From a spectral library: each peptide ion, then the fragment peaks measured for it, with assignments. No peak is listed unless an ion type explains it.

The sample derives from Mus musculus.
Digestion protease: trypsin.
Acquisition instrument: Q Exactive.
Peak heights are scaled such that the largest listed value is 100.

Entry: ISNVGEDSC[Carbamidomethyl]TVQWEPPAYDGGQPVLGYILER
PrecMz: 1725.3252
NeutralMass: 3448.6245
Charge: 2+
mz_values: [1844.949, 1059.617, 1301.714, 750.412, 863.498, 175.119, 417.244, 1747.878, 1290.547, 530.328, 1416.731, 1579.785, 304.160, 1162.498, 693.393, 1827.900, 1045.419, 315.165, 802.350, 414.234, 715.327, 1476.626, 962.387, 1063.422, 785.324, 945.370, 1244.701, 922.978, 944.380, 401.167]
intensity_values: [100, 55, 45, 25, 17, 10, 10, 8, 8, 7, 7, 6, 6, 5, 5, 4, 4, 4, 4, 4, 4, 3, 3, 3, 3, 3, 3, 2, 2, 2]
assignment: ["y17", "y9", "y12", "y6", "y7", "y1", "y3", "y16", "b12", "y4", "y13", "y14", "y2", "b11", "y5", "y17-NH3", "b10-H2O", "b3", "b8", "b4", "b7", "b13", "b9", "b10", "b8-NH3", "b9-NH3", "y11", "y17^2+", "b9-H2O", "int. VGED"]
Posterior probability: 0.99

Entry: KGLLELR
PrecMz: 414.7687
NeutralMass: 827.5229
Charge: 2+
mz_values: [700.433, 288.202, 643.412, 530.329, 175.119, 828.529, 417.245, 158.092, 169.097, 284.197, 683.410, 243.133, 101.108, 513.306, 168.113, 186.123, 356.218, 282.181, 299.207, 281.197, 215.139, 400.219, 143.118, 171.112]
intensity_values: [100, 18, 17, 17, 12, 12, 6, 4, 3, 2, 2, 2, 2, 2, 1, 1, 1, 1, 1, 1, 1, 1, 1, 1]
assignment: ["y6", "y2", "y5", "y4", "y1", "prec", "y3", "y1-NH3", "b2-NH3", "int. GLL", "y6-NH3", "int. LE", "a1", "y4-NH3", "b2-H2O", "b2", "int. LLE", "b3-NH3", "b3", "b3-H2O", "int. LE-CO", "y3-NH3", "int. GL-CO", "int. GL"]
Posterior probability: 0.99